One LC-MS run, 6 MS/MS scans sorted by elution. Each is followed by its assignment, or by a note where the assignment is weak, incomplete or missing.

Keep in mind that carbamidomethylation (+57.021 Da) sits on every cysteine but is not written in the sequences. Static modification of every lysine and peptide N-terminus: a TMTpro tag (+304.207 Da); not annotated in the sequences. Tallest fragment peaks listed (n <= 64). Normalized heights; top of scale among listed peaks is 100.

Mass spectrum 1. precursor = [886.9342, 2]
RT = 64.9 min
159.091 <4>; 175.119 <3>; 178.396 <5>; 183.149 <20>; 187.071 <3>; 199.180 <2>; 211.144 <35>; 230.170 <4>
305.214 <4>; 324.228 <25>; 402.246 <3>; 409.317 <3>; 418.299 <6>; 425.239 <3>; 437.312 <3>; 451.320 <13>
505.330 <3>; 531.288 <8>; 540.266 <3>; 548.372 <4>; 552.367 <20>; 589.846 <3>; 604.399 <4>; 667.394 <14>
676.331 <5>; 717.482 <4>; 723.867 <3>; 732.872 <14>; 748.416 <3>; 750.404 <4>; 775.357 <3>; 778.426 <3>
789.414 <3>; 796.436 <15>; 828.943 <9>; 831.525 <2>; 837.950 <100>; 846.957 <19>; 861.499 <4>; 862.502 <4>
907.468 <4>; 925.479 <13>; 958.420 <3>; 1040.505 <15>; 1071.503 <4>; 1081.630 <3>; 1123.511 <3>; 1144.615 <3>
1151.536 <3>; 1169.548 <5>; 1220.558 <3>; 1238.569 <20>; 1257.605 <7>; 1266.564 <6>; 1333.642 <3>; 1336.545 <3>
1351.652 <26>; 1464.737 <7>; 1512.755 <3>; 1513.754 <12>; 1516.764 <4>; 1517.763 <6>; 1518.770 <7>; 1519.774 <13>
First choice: LSVLNS[Phospho]EDELNR
Probability: 90%
Calculated mass: 1771.8678 Da
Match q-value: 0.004
Species: Homo sapiens
Neutral mass: 1771.854 Da
Peak annotations: 175.119 (y1), 305.214 (cleaved tag), 402.246 (y3), 418.299 (b1), 505.330 (b2), 531.288 (y4), 604.399 (b3), 717.482 (b4), 775.357 (y6), 831.525 (b5), 837.950 (parent-H3PO4^2), 958.420 (y8-H3PO4), 1071.503 (y9-H3PO4), 1144.615 (b8-H3PO4), 1257.605 (y11-H3PO4)

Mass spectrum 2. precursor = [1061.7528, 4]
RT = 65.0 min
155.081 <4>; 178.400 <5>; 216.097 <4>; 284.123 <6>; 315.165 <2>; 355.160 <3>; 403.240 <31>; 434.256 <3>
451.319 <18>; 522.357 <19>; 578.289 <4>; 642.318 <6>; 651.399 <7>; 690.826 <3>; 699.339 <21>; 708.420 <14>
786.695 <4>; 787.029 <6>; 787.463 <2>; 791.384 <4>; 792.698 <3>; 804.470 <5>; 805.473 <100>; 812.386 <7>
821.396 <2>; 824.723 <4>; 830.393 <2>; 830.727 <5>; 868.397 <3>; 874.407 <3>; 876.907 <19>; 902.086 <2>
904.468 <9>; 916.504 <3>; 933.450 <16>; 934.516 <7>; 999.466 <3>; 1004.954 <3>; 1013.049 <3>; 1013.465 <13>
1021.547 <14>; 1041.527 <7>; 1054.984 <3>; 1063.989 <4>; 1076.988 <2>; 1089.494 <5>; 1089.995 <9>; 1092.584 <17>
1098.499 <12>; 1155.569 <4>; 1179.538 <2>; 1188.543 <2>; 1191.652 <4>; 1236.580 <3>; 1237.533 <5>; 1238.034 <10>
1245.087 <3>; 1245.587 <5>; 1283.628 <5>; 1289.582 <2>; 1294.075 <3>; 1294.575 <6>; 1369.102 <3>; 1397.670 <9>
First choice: ENENIHNQNPEELCTS[Phospho]PTLMTSQVASEPGEAK with an M+1 precursor
Probability: 80%
Other candidates: ENENIHNQNPEELCTSPTLMTS[Phospho]QVASEPGEAK with an M+1 precursor [5%]
Localization is not certain.
Species: Homo sapiens
Neutral mass: 4242.982 Da (M+1 peak)
Peak annotations for the first candidate: 155.081 (internal PG), 216.097 (internal SQ), 284.123 (internal EPG), 315.165 (internal SQV), 355.160 (internal PGEA), 403.240 (y5^2), 434.256 (b1), 451.319 (y1), 522.357 (y2), 578.289 (b7^2), 642.318 (b8^2), 651.399 (y3), 690.826 (b9-NH3^2), 699.339 (b9^2), 708.420 (y4), 787.463 (y5-H2O), 791.384 (b4), 805.473 (y5), 812.386 (b11^2), 868.397 (b12-NH3^2), 876.907 (b12^2), 904.468 (b5), 916.504 (y6-H2O), 933.450 (b13^2), 934.516 (y6), 1004.954 (b14-NH3^2), 1013.465 (b14^2), 1021.547 (y7), 1041.527 (b6), 1054.984 (b15-H2O^2), 1063.989 (b15^2), 1092.584 (y8), 1098.499 (b16-H3PO4^2), 1155.569 (b7), 1191.652 (y9), 1237.533 (b18-H2O^2), 1238.034 (b18-NH3^2), 1283.628 (b8), 1294.075 (b19-H2O^2), 1294.575 (b19-NH3^2), 1397.670 (b9)

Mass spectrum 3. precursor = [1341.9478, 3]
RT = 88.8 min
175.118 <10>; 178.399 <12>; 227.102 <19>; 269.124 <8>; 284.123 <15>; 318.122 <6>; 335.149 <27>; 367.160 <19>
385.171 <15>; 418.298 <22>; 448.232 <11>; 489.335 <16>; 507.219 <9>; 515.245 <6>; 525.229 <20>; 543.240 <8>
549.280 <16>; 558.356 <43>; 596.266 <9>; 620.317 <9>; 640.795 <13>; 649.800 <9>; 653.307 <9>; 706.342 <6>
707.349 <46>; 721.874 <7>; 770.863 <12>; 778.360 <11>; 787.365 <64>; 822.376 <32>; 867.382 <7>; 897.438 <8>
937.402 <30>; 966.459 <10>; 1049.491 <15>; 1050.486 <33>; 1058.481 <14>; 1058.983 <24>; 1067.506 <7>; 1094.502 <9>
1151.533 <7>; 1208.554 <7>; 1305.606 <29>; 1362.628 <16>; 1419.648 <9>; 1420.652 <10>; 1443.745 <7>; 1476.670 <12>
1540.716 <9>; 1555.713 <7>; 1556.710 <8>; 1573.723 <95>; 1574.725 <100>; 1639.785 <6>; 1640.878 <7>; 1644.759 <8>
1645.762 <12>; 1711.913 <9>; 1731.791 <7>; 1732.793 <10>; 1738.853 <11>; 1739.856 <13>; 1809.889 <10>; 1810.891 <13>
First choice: LAS[Phospho]PSGS[Phospho]TSSGLEVVAPEGTSAPGGGPGTLDDSATICR with an M+1 precursor
Probability: 60%
Other candidates: LAS[Phospho]PSGSTSS[Phospho]GLEVVAPEGTSAPGGGPGTLDDSATICR with an M+1 precursor [10%]; LAS[Phospho]PSGSTS[Phospho]SGLEVVAPEGTSAPGGGPGTLDDSATICR with an M+1 precursor [10%]; LAS[Phospho]PSGST[Phospho]SSGLEVVAPEGTSAPGGGPGTLDDSATICR with an M+1 precursor [10%]
Localization is not certain.
Species: Homo sapiens
Neutral mass: 4022.822 Da (M+1 peak)
Peak annotations for the first candidate: 175.118 (y1), 227.102 (internal PE), 269.124 (internal PGGG), 284.123 (internal PEG), 318.122 (y2-NH3), 335.149 (y2), 385.171 (internal PEGT), 418.298 (b1), 448.232 (y3), 489.335 (b2), 543.240 (internal PEGTSA), 549.280 (y4), 558.356 (b3-H3PO4), 596.266 (y11-NH3^2), 620.317 (y5), 653.307 (y12^2), 707.349 (y6), 778.360 (y16-H2O^2), 787.365 (y16^2), 822.376 (y7), 897.438 (b6), 937.402 (y8), 966.459 (b7-H3PO4), 1050.486 (y9), 1058.481 (y22^2), 1058.983 (y22^2 M+1), 1067.506 (b8-H3PO4), 1151.533 (y10), 1208.554 (y11), 1305.606 (y12), 1362.628 (y13), 1419.648 (y14), 1420.652 (y14 M+1), 1476.670 (y15), 1540.716 (b13-H3PO4), 1555.713 (y16-H2O), 1556.710 (y16-NH3), 1573.723 (y16), 1574.725 (y16 M+1), 1639.785 (b14-H3PO4), 1644.759 (y17), 1645.762 (y17 M+1), 1731.791 (y18), 1732.793 (y18 M+1), 1738.853 (b15-H3PO4), 1739.856 (b15-H3PO4 M+1), 1809.889 (b16-H3PO4), 1810.891 (b16-H3PO4 M+1)

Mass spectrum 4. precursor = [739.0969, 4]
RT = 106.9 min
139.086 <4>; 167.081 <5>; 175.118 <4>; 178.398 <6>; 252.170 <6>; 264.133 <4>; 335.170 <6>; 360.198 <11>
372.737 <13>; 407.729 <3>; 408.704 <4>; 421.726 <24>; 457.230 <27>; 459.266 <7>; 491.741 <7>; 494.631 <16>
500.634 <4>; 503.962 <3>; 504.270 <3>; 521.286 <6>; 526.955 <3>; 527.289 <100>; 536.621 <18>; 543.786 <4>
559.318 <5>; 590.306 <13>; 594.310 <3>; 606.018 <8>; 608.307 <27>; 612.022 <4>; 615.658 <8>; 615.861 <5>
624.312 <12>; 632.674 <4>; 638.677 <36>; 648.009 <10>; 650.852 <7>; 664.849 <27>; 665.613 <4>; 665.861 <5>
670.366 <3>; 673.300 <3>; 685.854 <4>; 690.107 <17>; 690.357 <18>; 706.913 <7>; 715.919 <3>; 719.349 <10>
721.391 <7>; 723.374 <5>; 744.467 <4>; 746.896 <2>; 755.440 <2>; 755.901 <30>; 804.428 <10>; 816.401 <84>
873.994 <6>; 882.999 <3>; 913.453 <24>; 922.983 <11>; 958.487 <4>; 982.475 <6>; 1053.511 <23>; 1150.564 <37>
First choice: LTRS[Phospho]PFEIIS[Phospho]PPAS[Phospho]PPEMVGQR
Probability: 90%
Other candidates: LT[Phospho]RSPFEIIS[Phospho]PPAS[Phospho]PPEMVGQR [5%]
Localization is not certain.
Calculated mass: 2952.3584 Da
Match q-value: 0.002
Species: Homo sapiens
Neutral mass: 2952.358 Da
Peak annotations for the first candidate: 175.118 (y1), 360.198 (y3), 372.737 (b4-H3PO4^2), 408.704 (y7^2), 421.726 (b4^2), 457.230 (y8^2), 459.266 (y4), 491.741 (y9-H3PO4^2), 543.786 (b6^2), 559.318 (b7-H3PO4^2), 590.306 (y5), 608.307 (b7^2), 615.861 (b8-H3PO4^2), 624.312 (y12-H3PO4^2), 664.849 (b8^2), 673.300 (y12^2), 719.349 (y6), 721.391 (b9^2), 744.467 (b4-H3PO4), 755.901 (b10-H3PO4^2), 804.428 (b11-H3PO4^2), 816.401 (y7), 913.453 (y8), 982.475 (y9-H3PO4), 1053.511 (y10-H3PO4), 1150.564 (y11-H3PO4)

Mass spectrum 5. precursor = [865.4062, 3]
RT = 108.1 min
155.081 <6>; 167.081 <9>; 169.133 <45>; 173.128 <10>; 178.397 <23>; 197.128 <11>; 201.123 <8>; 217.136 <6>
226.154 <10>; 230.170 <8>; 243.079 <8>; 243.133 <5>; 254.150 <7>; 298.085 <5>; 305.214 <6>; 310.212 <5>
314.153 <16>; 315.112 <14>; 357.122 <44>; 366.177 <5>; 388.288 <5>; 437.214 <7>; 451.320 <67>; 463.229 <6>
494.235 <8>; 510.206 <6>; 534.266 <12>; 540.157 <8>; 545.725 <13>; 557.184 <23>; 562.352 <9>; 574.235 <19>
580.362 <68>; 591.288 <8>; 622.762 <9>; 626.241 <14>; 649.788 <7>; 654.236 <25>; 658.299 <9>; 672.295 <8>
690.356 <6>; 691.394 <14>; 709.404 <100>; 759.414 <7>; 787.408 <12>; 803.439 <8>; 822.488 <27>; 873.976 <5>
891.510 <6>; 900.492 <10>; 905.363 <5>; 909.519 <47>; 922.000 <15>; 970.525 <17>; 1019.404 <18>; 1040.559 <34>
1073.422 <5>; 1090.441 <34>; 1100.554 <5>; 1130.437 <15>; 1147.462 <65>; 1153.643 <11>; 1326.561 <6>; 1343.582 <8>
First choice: unknown
Neutral mass: 2593.197 Da

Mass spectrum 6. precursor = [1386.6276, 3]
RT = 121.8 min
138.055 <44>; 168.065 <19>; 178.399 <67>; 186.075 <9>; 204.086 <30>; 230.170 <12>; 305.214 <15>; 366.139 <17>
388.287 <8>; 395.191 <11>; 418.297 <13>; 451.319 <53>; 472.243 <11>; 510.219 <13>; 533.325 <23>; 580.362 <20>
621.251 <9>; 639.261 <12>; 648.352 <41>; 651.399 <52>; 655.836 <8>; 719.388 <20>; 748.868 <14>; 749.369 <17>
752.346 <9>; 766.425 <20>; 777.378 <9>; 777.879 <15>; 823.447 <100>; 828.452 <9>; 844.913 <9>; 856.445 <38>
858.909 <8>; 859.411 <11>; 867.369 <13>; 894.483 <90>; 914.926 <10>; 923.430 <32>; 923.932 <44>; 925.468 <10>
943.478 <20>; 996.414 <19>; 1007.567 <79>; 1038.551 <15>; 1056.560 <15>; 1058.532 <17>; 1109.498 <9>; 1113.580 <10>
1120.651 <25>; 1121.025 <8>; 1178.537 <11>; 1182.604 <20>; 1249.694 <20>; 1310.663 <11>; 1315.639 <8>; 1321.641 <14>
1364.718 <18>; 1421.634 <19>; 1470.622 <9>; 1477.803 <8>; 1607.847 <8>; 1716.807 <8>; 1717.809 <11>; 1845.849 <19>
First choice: LDDAHSLGS[Phospho]GAGEGYEPIS[Phospho]DDELDEILAGDAEK with an M+1 precursor
Probability: 99%
Calculated mass: 4155.8584 Da
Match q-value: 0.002
Species: Homo sapiens
Neutral mass: 4156.861 Da (M+1 peak)
Peak annotations: 305.214 (cleaved tag), 418.297 (b1), 451.319 (y1), 472.243 (b6^2), 533.325 (b2), 580.362 (y2), 648.352 (b3), 651.399 (y3), 655.836 (b11-H3PO4^2), 719.388 (b4), 748.868 (b13-H3PO4^2), 749.369 (b13-H3PO4^2 M+1), 766.425 (y4), 777.378 (b14-H3PO4^2), 777.879 (b14-H3PO4^2 M+1), 823.447 (y5), 828.452 (a5), 856.445 (b5), 858.909 (b15-H3PO4^2), 859.411 (b15-H3PO4^2 M+1), 894.483 (y6), 923.430 (b16-H3PO4^2), 923.932 (b16-H3PO4^2 M+1), 925.468 (b6-H2O), 943.478 (b6), 1007.567 (y7), 1038.551 (b7-H2O), 1056.560 (b7), 1058.532 (y17-H3PO4^2), 1113.580 (b8), 1120.651 (y8), 1182.604 (b9-H3PO4), 1249.694 (y9), 1310.663 (b11-H3PO4), 1364.718 (y10), 1477.803 (y11), 1716.807 (b15-H3PO4), 1717.809 (b15-H3PO4 M+1), 1845.849 (b16-H3PO4)

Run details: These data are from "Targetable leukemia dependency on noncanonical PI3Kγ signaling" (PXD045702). Species sampled: Homo sapiens. The sample: extract: phosphopeptide enrichment (Fe-NTA). Proteolytic enzyme: trypsin. Instrument and fragmentation method: Orbitrap Fusion Lumos, HCD.